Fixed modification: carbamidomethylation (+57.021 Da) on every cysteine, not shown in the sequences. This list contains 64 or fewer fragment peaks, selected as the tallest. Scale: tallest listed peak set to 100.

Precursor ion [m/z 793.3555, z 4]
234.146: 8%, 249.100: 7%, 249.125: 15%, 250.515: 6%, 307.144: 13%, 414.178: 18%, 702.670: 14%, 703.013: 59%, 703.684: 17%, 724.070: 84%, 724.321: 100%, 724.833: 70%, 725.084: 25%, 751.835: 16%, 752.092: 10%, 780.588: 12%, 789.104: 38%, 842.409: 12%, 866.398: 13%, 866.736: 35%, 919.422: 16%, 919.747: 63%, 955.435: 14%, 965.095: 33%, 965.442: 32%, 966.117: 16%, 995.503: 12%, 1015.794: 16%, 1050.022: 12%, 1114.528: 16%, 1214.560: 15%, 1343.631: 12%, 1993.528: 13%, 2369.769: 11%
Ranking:
1. FEHCNFNDVTTRLRENELTYYCCK isolated at M+1: 55%
Peak identities: 307.144: y2 +CK; 702.670: y16+++; 919.422: y21+++; 965.095: y22+++ +H; 414.178: b3 +FEH; 249.125: a2

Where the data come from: In terms of species, the sample is from Homo sapiens. Recorded for this sample: strain: U2OS; treatment: hydroxyurea; time: 2 h; extract: His10-SUMO-2 conjugate purification (denaturing). Protease used: trypsin. Fragmentation | HCD.